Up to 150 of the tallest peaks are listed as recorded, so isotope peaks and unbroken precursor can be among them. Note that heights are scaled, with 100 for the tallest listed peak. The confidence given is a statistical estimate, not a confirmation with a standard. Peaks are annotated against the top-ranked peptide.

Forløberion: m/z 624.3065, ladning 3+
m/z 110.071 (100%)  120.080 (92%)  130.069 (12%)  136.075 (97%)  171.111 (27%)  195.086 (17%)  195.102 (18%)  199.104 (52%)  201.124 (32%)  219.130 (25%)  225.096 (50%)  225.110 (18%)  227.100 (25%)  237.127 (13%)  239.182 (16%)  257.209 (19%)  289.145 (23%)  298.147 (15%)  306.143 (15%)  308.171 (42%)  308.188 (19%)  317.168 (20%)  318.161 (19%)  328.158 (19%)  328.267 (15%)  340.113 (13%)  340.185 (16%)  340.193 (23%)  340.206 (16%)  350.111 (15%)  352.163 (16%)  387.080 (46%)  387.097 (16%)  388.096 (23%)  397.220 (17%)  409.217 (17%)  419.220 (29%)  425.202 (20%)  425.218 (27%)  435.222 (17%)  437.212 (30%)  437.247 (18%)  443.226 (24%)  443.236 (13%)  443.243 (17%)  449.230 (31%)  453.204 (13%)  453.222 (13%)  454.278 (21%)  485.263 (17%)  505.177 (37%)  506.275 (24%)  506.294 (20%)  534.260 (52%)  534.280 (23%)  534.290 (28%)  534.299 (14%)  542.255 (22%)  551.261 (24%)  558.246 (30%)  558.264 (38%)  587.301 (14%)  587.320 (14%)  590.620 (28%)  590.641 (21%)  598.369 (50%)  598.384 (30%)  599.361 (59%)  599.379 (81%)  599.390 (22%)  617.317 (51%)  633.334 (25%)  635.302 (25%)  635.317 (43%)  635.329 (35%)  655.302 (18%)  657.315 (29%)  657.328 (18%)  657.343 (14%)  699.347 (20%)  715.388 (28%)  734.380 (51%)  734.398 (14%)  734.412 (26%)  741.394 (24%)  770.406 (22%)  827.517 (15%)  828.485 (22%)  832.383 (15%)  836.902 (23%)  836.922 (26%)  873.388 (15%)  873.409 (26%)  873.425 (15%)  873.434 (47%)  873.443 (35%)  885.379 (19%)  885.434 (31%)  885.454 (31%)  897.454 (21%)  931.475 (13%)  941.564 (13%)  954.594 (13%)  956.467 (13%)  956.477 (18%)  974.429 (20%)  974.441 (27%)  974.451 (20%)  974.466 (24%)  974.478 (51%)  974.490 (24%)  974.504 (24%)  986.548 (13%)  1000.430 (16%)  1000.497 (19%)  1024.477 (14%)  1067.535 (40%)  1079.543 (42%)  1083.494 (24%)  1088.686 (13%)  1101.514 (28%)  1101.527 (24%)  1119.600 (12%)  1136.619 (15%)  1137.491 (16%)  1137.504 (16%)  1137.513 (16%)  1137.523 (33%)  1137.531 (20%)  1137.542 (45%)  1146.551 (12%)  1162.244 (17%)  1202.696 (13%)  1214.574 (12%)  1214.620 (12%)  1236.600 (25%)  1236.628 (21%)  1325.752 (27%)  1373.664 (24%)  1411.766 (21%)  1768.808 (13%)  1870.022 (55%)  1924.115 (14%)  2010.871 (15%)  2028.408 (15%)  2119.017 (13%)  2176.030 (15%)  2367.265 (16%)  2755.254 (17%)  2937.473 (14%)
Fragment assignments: [(219.130, "y2 +SL"), (443.226, "y4 +HS"), (558.246, "y5 +D"), (657.315, "y6 +V"), (770.406, "y7 +L"), (873.409, "y8 +C"), (437.212, "y8^2"), (974.466, "y9 +T"), (1137.523, "y10 +Y"), (1236.600, "y11 +V"), (1373.664, "y12 +H"), (836.902, "y15^2 +ELG"), (885.434, "y16^2 +P"), (590.620, "y16^3"), (199.104, "b2 +TP"), (328.158, "b3 +E"), (635.317, "b6 +LGH"), (318.161, "b6^2"), (734.380, "b7 +V"), (897.454, "b8 +Y"), (449.230, "b8^2"), (1101.514, "b10 +TC"), (551.261, "b10^2"), (1214.574, "b11 +L"), (657.328, "b12^2 +V"), (201.124, "y2-H2O"), (425.218, "y4-H2O"), (956.477, "y9-H2O"), (617.317, "b6-H2O"), (1083.494, "b10-H2O"), (542.255, "b10-H2O^2"), (171.111, "a2"), (308.171, "internal LGH"), (340.185, "internal PEL"), (352.163, "internal VDH"), (633.334, "internal PELGHV"), (110.071, "immonium H"), (136.075, "immonium Y")]
Candidate: TPELGHVYTCLVDHSSL
Probability correct: 0.99
Elemental formula: C82H127N21O27S; Mass error: +2.4 ppm; Share of listed intensity explained: 32%; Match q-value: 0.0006; Protein: HLA class II histocompatibility antigen, DO beta chain (HLA-DOB, P13765); Species: Homo sapiens; Observed mass: 1869.898 Da; Residues whose order the peaks leave open: L4-G5, H14-S15, S16-L17

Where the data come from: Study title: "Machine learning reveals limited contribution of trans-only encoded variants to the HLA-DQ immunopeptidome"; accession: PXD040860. organism=Homo sapiens. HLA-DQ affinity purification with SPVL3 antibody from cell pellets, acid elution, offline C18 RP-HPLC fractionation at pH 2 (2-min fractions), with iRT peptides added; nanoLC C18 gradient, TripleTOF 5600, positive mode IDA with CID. Sample conditions: run type: fraction series; strain: IHW09060; material: HLA-homozygous B lymphoblastoid cells; medium: RPMI with 15% fetal bovine serum and sodium pyruvate; extract: HLA-DQ-bound peptides (SPVL3 antibody affinity eluate); fraction: RP-HPLC fraction 24. Measurement was carried out with no protease digestion. What were the spectra measured on? TripleTOF 5600.